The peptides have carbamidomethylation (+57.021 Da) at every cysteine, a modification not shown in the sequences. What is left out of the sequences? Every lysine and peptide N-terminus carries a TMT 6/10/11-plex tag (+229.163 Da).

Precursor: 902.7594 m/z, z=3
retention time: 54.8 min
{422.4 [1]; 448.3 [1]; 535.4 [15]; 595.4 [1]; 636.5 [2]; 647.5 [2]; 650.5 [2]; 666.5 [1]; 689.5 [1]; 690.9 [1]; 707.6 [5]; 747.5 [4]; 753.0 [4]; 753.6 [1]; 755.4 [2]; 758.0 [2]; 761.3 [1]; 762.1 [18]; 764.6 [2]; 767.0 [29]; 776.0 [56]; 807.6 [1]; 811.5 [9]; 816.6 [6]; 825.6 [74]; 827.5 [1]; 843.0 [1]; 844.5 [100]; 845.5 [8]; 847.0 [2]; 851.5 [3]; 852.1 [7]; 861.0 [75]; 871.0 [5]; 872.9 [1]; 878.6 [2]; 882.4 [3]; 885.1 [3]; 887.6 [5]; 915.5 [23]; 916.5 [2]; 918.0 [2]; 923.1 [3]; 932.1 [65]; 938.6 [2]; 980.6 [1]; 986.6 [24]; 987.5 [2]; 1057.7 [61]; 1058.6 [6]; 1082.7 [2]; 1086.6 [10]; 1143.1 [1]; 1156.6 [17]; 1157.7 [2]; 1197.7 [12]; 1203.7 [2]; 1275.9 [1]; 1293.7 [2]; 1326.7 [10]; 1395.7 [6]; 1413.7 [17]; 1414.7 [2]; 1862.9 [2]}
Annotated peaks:
- y5, 650.5
- y6, 747.5
- y7, 844.5
- y8, 915.5
- y9, 986.6
- y10, 1057.7
- y11, 1156.6
- y12, 1293.7
- y17²⁺, 885.1
- y24²⁺, 1203.7
- b2, 448.3
- b4, 636.5
- b6, 764.6
- b7, 851.5
- b8, 938.6
- b10, 1082.7
- b11, 1197.7
- b12, 1326.7
- b13, 1413.7
- b14²⁺, 776.0
- b15²⁺, 825.6
- b16²⁺, 861.0
- b18, 1862.9
- b18²⁺, 932.1
- b13-H2O, 1395.7
- b14-H2O²⁺, 767.0
- b15-H2O²⁺, 816.6
- b16-H2O²⁺, 852.1
- b17-H2O²⁺, 887.6
- b18-H2O²⁺, 923.1
- y4 or b3, 535.4
- y22²⁺ or b21²⁺, 1086.6
- y7+i, 845.5
- y8+i, 916.5
- y9+i, 987.5
- y10+i, 1058.6
- y11+i, 1157.7
- b13+i, 1414.7
Suggested sequence: AFSTAGSSGSDESHVAAAPPDICSR
How sure: 0.99
Chemical formula: C109[13C]4H177N32[15N]O42S
Monoisotopic mass: 2705.2554 Da
Explained intensity: 90%
Bonds covered: 17 of 24
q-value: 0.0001
Protein: Cobalamin trafficking protein CblD (MMADHC, Q9H3L0)
Residues: 30-54
Residues whose order the peaks leave open: S3-T4, A5-G6, G9-S10, D21-R25

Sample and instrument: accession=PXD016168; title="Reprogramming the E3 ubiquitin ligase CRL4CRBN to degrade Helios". The origin of the sample is Homo sapiens. The digest was prepared with trypsin. Instrument and fragmentation method: Orbitrap Fusion Lumos, CID. Low-resolution MS/MS; allow 0.5 m/z on fragment masses.